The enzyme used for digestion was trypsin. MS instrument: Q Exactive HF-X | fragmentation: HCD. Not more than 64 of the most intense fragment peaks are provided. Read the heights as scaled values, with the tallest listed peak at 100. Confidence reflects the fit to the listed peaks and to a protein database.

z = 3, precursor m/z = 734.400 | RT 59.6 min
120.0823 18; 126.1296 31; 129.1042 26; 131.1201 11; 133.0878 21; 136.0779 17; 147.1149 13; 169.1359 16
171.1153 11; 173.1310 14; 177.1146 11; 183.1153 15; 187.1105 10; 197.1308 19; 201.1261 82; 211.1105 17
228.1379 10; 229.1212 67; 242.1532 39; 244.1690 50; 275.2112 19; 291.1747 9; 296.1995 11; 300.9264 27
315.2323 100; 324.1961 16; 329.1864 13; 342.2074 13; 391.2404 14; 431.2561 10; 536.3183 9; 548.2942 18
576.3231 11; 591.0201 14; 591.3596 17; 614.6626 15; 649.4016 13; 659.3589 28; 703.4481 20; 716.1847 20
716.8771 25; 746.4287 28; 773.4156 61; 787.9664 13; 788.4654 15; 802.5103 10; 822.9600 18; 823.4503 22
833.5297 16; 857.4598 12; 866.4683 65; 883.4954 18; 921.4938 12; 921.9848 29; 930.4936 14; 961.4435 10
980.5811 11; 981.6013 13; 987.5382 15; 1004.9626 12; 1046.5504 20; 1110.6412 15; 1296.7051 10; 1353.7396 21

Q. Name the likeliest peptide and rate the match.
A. EVIQSVLDGTIYHGIANFPK (prob. 99%)

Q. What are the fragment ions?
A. 201.1261 = a2, 229.1212 = b2, 866.4683 = y16(2+), 773.4156 = y14(2+), 244.1690 = y2, 242.1532 = int(IQ), 921.9848 = y17-17(2+), 659.3589 = y12(2+), 746.4287 = y7, 129.1042 = y1-18, 716.8771 = y13(2+), 1046.5504 = y9, 883.4954 = y8, 120.0823 = immonium F, 822.9600 = y15(2+), 211.1105 = b2-18, 136.0779 = immonium Y, 324.1961 = b3-18, 930.4936 = y17(2+), 391.2404 = y3, 329.1864 = int(IQS), 342.2074 = b3, 147.1149 = y1, 857.4598 = y16-18(2+), 921.4938 = y17-18(2+), 171.1153 = int(GI), 576.3231 = y5, 187.1105 = int(SV)

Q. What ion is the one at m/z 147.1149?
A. Assignment for m/z 147.1149: y1, i.e. the last residue (K), charge 1+.

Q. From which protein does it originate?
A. Heme sensor protein HssS (CKN69_07855, A0A7Z8CYC7, Carnobacterium divergens), residues 100 to 119 (not unique: other genes encoding it, 1).

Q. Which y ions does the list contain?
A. y1, y2, y3, y5, y7, y8, y9, y12, y13, y14, y15, y16 and y17.

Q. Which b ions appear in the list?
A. b2 and b3.